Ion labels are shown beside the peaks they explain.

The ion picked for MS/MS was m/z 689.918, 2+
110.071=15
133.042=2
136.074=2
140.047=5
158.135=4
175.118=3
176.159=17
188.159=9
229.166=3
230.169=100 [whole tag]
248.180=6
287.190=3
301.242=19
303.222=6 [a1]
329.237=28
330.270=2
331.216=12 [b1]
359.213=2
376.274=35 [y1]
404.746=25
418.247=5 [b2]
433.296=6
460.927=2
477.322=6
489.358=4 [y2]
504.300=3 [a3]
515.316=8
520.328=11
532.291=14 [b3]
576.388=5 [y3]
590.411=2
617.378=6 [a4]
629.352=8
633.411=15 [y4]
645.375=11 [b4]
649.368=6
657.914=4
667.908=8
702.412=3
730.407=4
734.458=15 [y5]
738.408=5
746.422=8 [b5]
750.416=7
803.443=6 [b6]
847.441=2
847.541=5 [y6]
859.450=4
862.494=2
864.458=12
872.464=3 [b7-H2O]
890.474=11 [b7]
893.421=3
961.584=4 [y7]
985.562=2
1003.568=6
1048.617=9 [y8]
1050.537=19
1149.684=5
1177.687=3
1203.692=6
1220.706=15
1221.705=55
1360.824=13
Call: (+229.16)-TSNLTGSIK(+229.16) (99%)
Modifications: a TMT 6/10/11-plex tag on the N-terminus and a TMT 6/10/11-plex tag on K9 | Chemical formula: C54[13C]8H109N13[15N]2O19 | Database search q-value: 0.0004 | Taxon: Nematostella vectensis | Stretches of unproven order: none

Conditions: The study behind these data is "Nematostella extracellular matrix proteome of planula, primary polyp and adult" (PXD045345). The sample analysed here came from Nematostella vectensis. Conditions of this sample: material: decellularized mesoglea (extracellular matrix). Proteolytic enzyme: trypsin. For these measurements the instrument was Q Exactive.